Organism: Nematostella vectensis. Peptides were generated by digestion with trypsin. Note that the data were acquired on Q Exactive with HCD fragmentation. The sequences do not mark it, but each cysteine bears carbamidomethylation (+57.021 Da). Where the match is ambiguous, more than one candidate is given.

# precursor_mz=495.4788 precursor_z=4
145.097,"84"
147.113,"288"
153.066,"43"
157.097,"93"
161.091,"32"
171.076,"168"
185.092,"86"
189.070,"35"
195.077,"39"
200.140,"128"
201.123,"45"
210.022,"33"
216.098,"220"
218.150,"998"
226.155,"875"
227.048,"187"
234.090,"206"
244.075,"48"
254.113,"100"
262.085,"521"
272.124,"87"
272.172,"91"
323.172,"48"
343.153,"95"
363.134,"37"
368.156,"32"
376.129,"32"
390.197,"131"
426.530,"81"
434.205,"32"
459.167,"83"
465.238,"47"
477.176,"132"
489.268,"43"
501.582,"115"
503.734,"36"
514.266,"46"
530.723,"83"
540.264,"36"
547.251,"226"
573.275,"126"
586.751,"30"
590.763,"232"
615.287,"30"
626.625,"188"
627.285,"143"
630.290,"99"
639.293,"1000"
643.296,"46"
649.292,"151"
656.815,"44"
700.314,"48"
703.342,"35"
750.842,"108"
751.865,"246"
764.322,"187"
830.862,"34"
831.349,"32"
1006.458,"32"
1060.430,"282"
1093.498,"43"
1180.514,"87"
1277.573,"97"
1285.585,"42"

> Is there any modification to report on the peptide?
No modifications to list.

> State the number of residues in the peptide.
It has 19 residues.

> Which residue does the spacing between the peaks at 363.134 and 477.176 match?
A residue mass of 114.043, that of asparagine (N), matches the observed gap of 114.042.

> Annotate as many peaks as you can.
147.113,y1 +K
218.150,y2 +A
390.197,y4 +GD
489.268,y5 +V
649.292,y6 +C
764.322,y7 +D
1006.458,y10 +GGK
503.734,y10++
1093.498,y11 +S
547.251,y11++
1180.514,y12 +S
590.763,y12++
1277.573,y13 +P
639.293,y13++
426.530,y13+++
703.342,y14++ +K
751.865,y15++ +P
501.582,y15+++
573.275,y17+++ +TN
626.625,y18+++ +C
262.085,b2 +TC
363.134,b3 +T
477.176,b4 +N
200.140,y2-H2O
201.123,y2-NH3
630.290,y13-H2O++
244.075,b2-H2O
459.167,b4-H2O
343.153,b6-NH3++
234.090,a2
157.097,int. VG
185.092,int. PS
216.098,int. TN
226.155,int. PK
254.113,int. PSS-H2O
272.124,int. PSS
376.129,int. CTN

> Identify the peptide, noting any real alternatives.
TCTNPKPSSGGKDCVGDAK (confidence 0.99)

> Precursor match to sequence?
Theoretical m/z = 495.4794, thus error = -1.2 ppm.